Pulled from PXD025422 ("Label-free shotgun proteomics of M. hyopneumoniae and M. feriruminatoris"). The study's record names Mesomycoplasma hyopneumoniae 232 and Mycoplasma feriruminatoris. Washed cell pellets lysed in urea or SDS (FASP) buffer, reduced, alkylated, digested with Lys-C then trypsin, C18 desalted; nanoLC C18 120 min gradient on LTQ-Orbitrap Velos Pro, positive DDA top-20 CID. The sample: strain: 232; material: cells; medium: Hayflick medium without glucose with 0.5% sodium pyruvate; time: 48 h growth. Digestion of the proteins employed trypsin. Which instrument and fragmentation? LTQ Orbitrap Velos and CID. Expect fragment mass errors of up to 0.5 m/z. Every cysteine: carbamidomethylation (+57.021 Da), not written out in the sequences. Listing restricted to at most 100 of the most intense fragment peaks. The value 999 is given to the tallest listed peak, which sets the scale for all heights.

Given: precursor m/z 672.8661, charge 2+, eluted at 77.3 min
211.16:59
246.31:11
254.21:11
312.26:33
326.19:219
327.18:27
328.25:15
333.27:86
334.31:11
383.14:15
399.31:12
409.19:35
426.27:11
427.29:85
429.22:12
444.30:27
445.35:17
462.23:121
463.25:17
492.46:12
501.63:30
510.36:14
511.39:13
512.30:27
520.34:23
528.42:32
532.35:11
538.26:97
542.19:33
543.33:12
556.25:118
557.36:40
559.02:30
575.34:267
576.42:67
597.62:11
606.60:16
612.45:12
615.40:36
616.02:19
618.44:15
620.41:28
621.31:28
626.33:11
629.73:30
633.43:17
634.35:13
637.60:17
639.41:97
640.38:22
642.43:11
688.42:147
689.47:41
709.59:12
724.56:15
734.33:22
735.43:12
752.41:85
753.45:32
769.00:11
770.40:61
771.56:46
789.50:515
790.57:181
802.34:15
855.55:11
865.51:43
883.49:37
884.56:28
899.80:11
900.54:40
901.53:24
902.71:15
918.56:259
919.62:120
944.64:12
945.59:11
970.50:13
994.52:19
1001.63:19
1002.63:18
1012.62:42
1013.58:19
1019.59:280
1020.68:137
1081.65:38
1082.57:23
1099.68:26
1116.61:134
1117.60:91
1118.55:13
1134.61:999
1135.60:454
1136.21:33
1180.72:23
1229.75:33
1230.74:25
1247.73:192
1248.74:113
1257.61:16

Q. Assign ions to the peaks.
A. [(333.27, "y3"), (462.23, "y4"), (575.34, "y5"), (688.42, "y6"), (789.50, "y7"), (918.56, "y8"), (1019.59, "y9"), (1134.61, "y10"), (1247.73, "y11"), (211.16, "b2"), (326.19, "b3"), (427.29, "b4"), (556.25, "b5"), (770.40, "b7"), (883.49, "b8"), (1012.62, "b9"), (1099.68, "b10"), (444.30, "y4-H2O"), (900.54, "y8-H2O"), (1116.61, "y10-H2O"), (1229.75, "y11-H2O"), (615.40, "y11-H2O^2+"), (409.19, "b4-H2O"), (538.26, "b5-H2O"), (639.41, "b6-H2O"), (752.41, "b7-H2O"), (865.51, "b8-H2O"), (1081.65, "b10-H2O"), (1180.72, "b11-H2O"), (528.42, "a5"), (463.25, "y4 M+1"), (576.42, "y5 M+1"), (640.38, "b6-H2O M+1"), (689.47, "y6 M+1"), (753.45, "b7-H2O M+1"), (790.57, "y7 M+1"), (919.62, "y8 M+1"), (1013.58, "b9 M+1"), (1020.68, "y9 M+1"), (1135.60, "y10 M+1"), (1248.74, "y11 M+1")]

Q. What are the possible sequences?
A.
1. PLDTETIIESVK (99%)

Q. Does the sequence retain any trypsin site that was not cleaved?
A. No.

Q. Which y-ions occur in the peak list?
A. y3, y4, y5, y6, y7, y8, y9, y10 and y11.